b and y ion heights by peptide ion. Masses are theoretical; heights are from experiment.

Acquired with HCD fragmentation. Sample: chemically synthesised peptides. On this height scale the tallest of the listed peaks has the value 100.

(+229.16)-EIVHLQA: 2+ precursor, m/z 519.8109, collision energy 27
218.114 <23> <y2+>
331.198 <12> <y3+>
354.716 <88> <b4++>
359.213 <3> <b1+>
411.258 <42> <b5++>
468.257 <5> <y4+>
472.297 <6> <b2+>
475.287 <100> <b6++>
571.365 <32> <b3+>
708.424 <39> <b4+>
821.508 <24> <b5+>

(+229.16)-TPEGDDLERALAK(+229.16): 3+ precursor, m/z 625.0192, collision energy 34
331.218 <50> <b1+>
376.276 <12> <y1+>
394.271 <25> <y5++>
447.313 <25> <y2+>
515.335 <100> <y7++>
572.848 <75> <y8++>
621.812 <12> <b9++>
631.434 <25> <y4+>
658.872 <12> <y10++>
729.362 <25> <b5+>
771.920 <62> <y12++>
844.389 <25> <b6+>

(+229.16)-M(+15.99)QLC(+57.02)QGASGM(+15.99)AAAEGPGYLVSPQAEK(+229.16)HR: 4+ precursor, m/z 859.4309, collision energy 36
175.119 <13> <y1+>
312.178 <5> <y2+>
377.206 <4> <b1+>
505.264 <9> <b2+>
547.817 <11> <y7++>
570.988 <3> <y13+++>
591.333 <21> <y8++>
618.348 <24> <b3+>
640.867 <28> <y9++>
669.436 <6> <y3+>
697.409 <23> <y10++>
778.379 <23> <b4+>
778.941 <12> <y11++>
798.478 <2> <y4+>
807.452 <14> <y12++>
855.978 <63> <y13++>
869.515 <4> <y5+>
884.489 <100> <y14++>
906.438 <24> <b5+>
949.010 <41> <y15++>
963.459 <13> <b6+>
984.529 <53> <y16++>
1020.047 <34> <y17++>
1034.496 <38> <b7+>
1055.566 <25> <y18++>
1094.627 <33> <y7+>
1121.528 <14> <b8+>
1157.594 <4> <y20++>
1178.550 <12> <b9+>
1181.659 <40> <y8+>
1201.110 <5> <y21++>
1280.727 <19> <y9+>
1325.585 <3> <b10+>
1393.811 <9> <y10+>

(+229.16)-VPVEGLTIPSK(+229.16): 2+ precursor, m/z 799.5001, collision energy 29
329.239 <100> <b1+>
376.276 <4> <y1+>
525.360 <4> <b3+>
560.361 <61> <y3+>
635.384 <15> <y10++>
654.402 <8> <b4+>
673.445 <6> <y4+>
711.424 <2> <b5+>
774.492 <8> <y5+>
824.508 <4> <b6+>
887.576 <1> <y6+>
925.556 <5> <b7+>
944.598 <7> <y7+>
1038.640 <11> <b8+>
1073.640 <3> <y8+>
1269.762 <35> <y10+>

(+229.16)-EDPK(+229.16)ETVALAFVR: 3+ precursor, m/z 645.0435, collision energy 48
175.119 <69> <y1+>
274.187 <7> <y2+>
359.213 <38> <b1+>
421.256 <6> <y3+>
464.779 <11> <b4++>
474.240 <100> <b2+>
492.293 <6> <y4+>
529.300 <17> <b5++>
579.824 <24> <b6++>
605.377 <5> <y5+>
629.358 <23> <b7++>
664.877 <27> <b8++>
676.414 <8> <y6+>
721.419 <5> <b9++>
730.445 <8> <y11++>
756.937 <1> <b10++>
775.482 <4> <y7+>
876.530 <8> <y8+>
1005.573 <4> <y9+>

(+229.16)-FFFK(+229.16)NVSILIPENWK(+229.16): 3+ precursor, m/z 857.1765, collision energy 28
376.276 <4> <y1+>
377.239 <1> <b1+>
451.750 <17> <y5++>
508.292 <3> <y6++>
514.820 <1> <b4++>
562.355 <3> <y2+>
571.842 <2> <b5++>
621.376 <10> <y8++>
664.892 <9> <y9++>
676.398 <4> <y3+>
721.434 <19> <b8++>
777.976 <60> <b9++>
805.441 <2> <y4+>
834.518 <100> <b10++>
902.493 <64> <y5+>
947.566 <1> <b12++>
1004.587 <1> <b13++>
1015.577 <5> <y6+>
1097.146 <1> <y14++>
1097.627 <1> <b14++>
1128.661 <3> <y7+>
1328.777 <1> <y9+>
1668.029 <1> <b10+>

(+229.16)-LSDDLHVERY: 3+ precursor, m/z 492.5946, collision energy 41
182.081 <2> <y1+>
338.182 <9> <y2+>
343.254 <10> <b1+>
352.180 <11> <y5++>
408.722 <1> <y6++>
430.286 <5> <b2+>
467.225 <14> <y3+>
545.313 <28> <b3+>
566.293 <43> <y4+>
660.340 <100> <b4+>
703.352 <14> <y5+>
773.424 <11> <b5+>
816.436 <2> <y6+>
931.463 <1> <y7+>
1133.522 <2> <y9+>

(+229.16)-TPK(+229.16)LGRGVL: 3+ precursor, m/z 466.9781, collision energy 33
132.102 <19> <y1+>
231.170 <5> <y2+>
288.192 <2> <y3+>
331.218 <35> <b1+>
393.268 <21> <b3++>
449.810 <24> <b4++>
478.321 <33> <b5++>
486.332 <4> <y7++>
501.314 <5> <y5+>
534.858 <100> <y8++>
584.882 <2> <b7++>
614.398 <9> <y6+>
1068.709 <2> <y8+>

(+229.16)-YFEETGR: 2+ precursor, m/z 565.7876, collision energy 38
175.119 <93> <y1+>
333.188 <91> <y3+>
462.231 <43> <y4+>
540.302 <87> <b2+>
669.345 <100> <b3+>
798.387 <89> <b4+>
899.435 <16> <b5+>
956.456 <24> <b6+>

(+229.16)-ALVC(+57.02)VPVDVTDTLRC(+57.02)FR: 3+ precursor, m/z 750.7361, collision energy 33
175.119 <2> <y1+>
301.207 <2> <b1+>
414.291 <2> <b2+>
426.729 <7> <y6++>
513.360 <2> <b3+>
584.301 <10> <y9++>
673.390 <3> <b4+>
739.875 <2> <y12++>
751.403 <100> <y5+>
772.459 <5> <b5+>
869.424 <1> <y14++>
918.958 <2> <y15++>
975.500 <1> <y16++>
1083.607 <2> <b8+>